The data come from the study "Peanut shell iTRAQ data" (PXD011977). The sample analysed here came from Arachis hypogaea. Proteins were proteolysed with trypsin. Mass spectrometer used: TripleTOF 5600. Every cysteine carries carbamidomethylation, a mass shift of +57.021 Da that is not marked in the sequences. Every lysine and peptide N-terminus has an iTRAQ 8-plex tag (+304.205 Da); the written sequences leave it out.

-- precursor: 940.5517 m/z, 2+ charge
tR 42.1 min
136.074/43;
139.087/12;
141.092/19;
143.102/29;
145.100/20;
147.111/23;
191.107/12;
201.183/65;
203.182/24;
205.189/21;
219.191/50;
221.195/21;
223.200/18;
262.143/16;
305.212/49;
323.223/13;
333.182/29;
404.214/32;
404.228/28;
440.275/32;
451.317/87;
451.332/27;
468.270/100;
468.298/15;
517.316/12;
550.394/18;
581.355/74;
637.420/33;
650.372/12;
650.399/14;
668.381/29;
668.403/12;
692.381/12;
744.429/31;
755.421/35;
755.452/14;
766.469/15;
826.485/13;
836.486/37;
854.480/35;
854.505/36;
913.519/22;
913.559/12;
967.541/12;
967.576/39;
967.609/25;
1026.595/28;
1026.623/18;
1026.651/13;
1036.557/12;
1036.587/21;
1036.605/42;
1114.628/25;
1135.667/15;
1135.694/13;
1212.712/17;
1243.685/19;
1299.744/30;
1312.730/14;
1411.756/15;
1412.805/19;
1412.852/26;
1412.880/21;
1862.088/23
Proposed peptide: YLSSVLFESVK, 99%
PTMs: only the fixed ones; Calculated mass: 1879.0916 Da; Bonds covered: 10 of 10; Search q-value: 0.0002; Order not fixed by the main ion series: none
Peak identities:
ion	m/z
imm(Y)	136.074
tag ion	305.212
a1	440.275
y1	451.317
b1	468.270
y2	550.394
b2	581.355
y3	637.420
y9++	650.372
b3	668.403
b4	755.421
y4	766.469
b5-H2O	836.486
b5	854.505
y5	913.519
b6	967.576
y6	1026.623
b7	1114.628
y8	1212.712
b8	1243.685
y9	1299.744
b9-H2O	1312.730
b10-H2O	1411.756
y10	1412.852